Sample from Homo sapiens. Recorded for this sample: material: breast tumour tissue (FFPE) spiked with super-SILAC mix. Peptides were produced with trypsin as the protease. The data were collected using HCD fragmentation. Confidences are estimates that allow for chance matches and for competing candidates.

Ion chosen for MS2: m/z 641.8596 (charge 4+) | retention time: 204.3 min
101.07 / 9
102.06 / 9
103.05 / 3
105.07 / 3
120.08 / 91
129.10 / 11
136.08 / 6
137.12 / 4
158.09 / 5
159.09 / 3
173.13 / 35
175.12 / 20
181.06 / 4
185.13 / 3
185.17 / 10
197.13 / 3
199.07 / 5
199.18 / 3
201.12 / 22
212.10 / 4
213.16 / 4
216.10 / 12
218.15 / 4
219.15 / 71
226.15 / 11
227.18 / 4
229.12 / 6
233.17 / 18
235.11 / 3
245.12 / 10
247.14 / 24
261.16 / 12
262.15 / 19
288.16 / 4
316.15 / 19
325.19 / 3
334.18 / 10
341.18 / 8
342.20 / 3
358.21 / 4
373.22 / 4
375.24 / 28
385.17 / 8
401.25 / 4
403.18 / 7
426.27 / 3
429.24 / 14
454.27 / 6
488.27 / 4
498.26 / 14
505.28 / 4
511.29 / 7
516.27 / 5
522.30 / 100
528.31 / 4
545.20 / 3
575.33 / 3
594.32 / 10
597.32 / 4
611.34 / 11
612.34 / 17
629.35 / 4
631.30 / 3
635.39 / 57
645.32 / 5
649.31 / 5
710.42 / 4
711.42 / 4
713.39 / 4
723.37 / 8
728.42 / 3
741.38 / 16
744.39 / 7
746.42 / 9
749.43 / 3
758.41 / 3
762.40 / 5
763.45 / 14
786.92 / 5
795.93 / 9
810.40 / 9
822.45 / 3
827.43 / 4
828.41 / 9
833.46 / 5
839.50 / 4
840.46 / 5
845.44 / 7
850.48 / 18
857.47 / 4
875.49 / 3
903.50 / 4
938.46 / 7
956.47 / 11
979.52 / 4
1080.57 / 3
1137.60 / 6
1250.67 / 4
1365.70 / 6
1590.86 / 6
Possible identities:
1. FVSISDLLVPKDLGTESQIFISR | 99%
Modified residues: none; Calculated mass: 2563.3898 Da; Intensity explained: 74%; Bond coverage: 18 of 22; Measured neutral mass: 2563.409 Da; Residues the ladder does not order: F1-V2, I4-D6, P10-K11
Assigned peaks: 101.07 imm Q | 102.06 imm E | 120.08 imm F | 158.09 y(1)-NH3 | 173.13 SI-CO internal | 175.12 y(1) | 185.17 LV-CO internal | 197.13 VP internal | 199.18 LL-CO internal | 201.12 SI internal | 213.16 LV internal | 216.10 SQ internal | 219.15 a(2) | 226.15 PK internal | 227.18 LL internal | 229.12 DL internal | 233.17 IF-CO internal | 245.12 y(2)-NH3 | 247.14 b(2) | 261.16 IF internal | 262.15 y(2) | 288.16 SIS internal | 334.18 b(3) | 341.18 PKD internal | 342.20 DLL internal | 358.21 y(3)-NH3 | 373.22 y(6)-H2O++ | 375.24 y(3) | 403.18 SISD internal | 429.24 ISDL internal | 454.27 PKDL internal | 505.28 y(4)-NH3 | 511.29 PKDLG internal | 522.30 y(4) | 612.34 PKDLGT internal | 635.39 y(5) | 649.31 b(6) | 744.39 b(7)-H2O | 746.42 y(6)-NH3 | 762.40 b(7) | 763.45 y(6) | 786.92 y(14)-H2O++ | 795.93 y(14)++ | 833.46 y(7)-NH3 | 850.48 y(7) | 857.47 b(8)-H2O | 875.49 b(8) | 979.52 y(8) | 1080.57 y(9) | 1137.60 y(10) | 1250.67 y(11) | 1365.70 y(12) | 1590.86 y(14)